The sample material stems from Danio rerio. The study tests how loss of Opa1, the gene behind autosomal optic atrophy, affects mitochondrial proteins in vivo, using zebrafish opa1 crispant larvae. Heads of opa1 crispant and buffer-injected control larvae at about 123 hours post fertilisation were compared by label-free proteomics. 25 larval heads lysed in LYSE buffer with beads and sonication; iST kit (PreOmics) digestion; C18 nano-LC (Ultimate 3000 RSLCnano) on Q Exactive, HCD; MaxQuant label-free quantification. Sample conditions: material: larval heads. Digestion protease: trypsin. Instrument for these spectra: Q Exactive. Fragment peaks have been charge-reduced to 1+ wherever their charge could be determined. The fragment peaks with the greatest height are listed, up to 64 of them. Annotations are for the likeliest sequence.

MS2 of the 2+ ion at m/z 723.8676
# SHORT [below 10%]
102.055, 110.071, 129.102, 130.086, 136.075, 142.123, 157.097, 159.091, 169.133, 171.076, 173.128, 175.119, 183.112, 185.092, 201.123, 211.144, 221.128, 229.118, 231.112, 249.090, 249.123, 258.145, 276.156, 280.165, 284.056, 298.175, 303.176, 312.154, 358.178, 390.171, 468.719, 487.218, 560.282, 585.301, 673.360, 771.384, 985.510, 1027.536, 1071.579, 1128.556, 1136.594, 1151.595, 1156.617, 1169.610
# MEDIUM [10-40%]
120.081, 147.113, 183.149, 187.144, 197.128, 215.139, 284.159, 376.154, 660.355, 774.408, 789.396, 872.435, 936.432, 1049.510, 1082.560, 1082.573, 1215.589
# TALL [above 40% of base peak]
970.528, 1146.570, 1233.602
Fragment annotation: 175.119 [y1 +R] | 303.176 [y2 +Q] | 560.282 [y4 +QE] | 673.360 [y5 +I] | 774.408 [y6 +T] | 970.528 [y8 +PV] | 1071.579 [y9 +T] | 229.118 [b2 +DL] | 376.154 [b3 +M(ox)] | 312.154 [b3-CH4SO] | 201.123 [a2] | 102.055 [Imm-E]
Peptide matches:
- DLM(ox)TPVTIQEQR (confidence 99%)
Chemical formula: C60H103N17O22S
Calculated monoisotopic mass: 1445.7184 Da
Error: +1.5 ppm
Cleavages seen: 8 of 11
Source protein: Titin isoform X1 (ttn.2, A0AC58GHF7)
Location: 28417-28428
Taxon: Danio rerio
Measured neutral mass: 1445.721 Da